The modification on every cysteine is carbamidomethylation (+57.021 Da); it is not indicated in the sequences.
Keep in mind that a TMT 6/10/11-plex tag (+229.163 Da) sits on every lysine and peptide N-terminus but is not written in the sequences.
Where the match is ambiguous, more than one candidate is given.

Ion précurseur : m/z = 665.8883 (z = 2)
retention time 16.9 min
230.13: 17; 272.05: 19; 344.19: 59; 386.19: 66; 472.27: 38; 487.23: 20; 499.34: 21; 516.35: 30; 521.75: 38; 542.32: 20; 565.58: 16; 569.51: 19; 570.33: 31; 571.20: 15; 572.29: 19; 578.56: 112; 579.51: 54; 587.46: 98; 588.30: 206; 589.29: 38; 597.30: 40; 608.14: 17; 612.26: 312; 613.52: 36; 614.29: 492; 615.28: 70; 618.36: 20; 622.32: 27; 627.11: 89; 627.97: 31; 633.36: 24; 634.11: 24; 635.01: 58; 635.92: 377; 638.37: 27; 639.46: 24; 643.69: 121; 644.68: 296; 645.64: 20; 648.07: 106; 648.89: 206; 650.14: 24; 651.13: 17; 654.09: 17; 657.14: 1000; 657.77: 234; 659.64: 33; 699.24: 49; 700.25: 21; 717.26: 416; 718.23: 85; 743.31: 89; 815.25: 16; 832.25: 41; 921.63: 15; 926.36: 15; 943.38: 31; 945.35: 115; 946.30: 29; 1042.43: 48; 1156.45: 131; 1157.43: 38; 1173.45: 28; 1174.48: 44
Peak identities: 386.19 is b1, 499.34 is b2, 570.33 is y5-H2O, 588.30 is y5, 589.29 is y5 iso1, 597.30 is b3-NH3, 614.29 is b3, 615.28 is b3 iso1, 657.14 is prec-H2O++, 657.77 is prec-NH3++, 699.24 is y6-H2O, 717.26 is y6, 718.23 is y6 iso1, 743.31 is b4, 832.25 is y7, 926.36 is b6-NH3, 943.38 is b6, 945.35 is y8, 946.30 is y8 iso1, 1042.43 is b7, 1156.45 is b8, 1157.43 is b8 iso1
Top candidate: RLDETVVNR (confidence 0.99)
Formula: C53[13C]4H100N17[15N]O18
Theoretical neutral mass: 1329.7568 Da
Explained intensity: 56%
Cleavages seen: 7 of 8
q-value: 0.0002
Protein: DNA mismatch repair protein Mlh1 (MLH1, P40692)
Species: Homo sapiens
Measured neutral mass: 1329.762 Da

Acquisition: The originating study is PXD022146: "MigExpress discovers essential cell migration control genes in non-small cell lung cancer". The sample is from Homo sapiens. enzyme=trypsin. Instrument: Orbitrap Fusion Lumos (fragmentation by CID). Expect fragment mass errors of up to 0.5 m/z.